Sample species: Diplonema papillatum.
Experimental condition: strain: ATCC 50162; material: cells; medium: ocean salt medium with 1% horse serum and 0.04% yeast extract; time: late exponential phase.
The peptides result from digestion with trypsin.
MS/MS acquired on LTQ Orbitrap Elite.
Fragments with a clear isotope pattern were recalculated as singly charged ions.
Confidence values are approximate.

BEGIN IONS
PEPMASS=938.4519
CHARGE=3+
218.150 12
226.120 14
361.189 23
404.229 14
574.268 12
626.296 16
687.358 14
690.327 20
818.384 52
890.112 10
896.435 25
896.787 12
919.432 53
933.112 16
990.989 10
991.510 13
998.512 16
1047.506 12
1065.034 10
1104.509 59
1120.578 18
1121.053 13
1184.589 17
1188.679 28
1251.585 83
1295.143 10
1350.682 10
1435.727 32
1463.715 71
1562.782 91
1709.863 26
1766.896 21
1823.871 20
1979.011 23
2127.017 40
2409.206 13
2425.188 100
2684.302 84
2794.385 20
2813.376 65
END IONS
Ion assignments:
- 218.150: y_2
- 404.229: y_3
- 690.327: y_6
- 818.384: y_8
- 919.432: y_9
- 1047.506: y_10
- 1104.509: y_11
- 1251.585: y_12
- 626.296: y_12^2
- 1350.682: y_13
- 1823.871: y_17
- 2127.017: y_19
- 1120.578: y_20^2
- 1184.589: y_21^2
- 2425.188: y_22
- 226.120: b_3
- 574.268: b_6
- 687.358: b_7
- 1463.715: b_13
- 1562.782: b_14
- 1709.863: b_15
- 1766.896: b_16
- 998.512: b_18^2
- 1435.727: a_13
- 2813.376: prec
- 361.189: internal NFV
Peptide: AGPYGQIFRPDNFVFGQTGAGNN(deam)WAK (confidence 0.60); alternatively AGPYGQIFRPDNFVFGQTGAGN(deam)NWAK (confidence 0.35)
Protein: Tubulin beta chain (Btub, D9YM19); Observed mass: 2812.334 Da